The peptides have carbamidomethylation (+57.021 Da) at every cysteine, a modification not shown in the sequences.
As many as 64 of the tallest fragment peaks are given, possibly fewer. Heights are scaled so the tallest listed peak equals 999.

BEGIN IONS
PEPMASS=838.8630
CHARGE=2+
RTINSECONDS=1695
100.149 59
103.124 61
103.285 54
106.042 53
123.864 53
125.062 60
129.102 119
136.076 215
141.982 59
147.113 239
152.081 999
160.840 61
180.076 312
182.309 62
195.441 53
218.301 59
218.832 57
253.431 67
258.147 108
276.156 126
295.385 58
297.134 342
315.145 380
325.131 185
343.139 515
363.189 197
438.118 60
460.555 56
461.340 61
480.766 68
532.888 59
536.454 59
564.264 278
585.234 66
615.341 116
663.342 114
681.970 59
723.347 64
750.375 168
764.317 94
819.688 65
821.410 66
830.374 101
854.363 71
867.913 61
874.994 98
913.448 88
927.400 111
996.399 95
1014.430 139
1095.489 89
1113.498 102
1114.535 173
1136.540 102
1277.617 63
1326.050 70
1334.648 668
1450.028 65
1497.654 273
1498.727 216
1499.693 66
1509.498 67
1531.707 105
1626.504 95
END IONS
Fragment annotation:
- 147.11: y1
- 276.16: y2
- 363.19: y3
- 564.26: y5
- 663.34: y6
- 750.38: y7
- 1497.65: y13
- 180.08: b1
- 343.14: b2
- 129.10: y1-H2O
- 258.15: y2-H2O
- 325.13: b2-H2O
- 996.40: b8-H2O
- 152.08: a1
- 315.15: a2
- 136.08: imm. Y
Candidate: [Acetyl]-HYGYNSYSVSNSEK
Estimated confidence: 0.99
Modifications: acetylation on the N-terminus; Formula: C73H101N19O27; Theoretical neutral mass: 1675.7114 Da; Residues whose order the peaks leave open: G3-Y7, S10-N11

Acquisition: The sample was obtained from Homo sapiens. Protease: trypsin. Peptides were fragmented with HCD.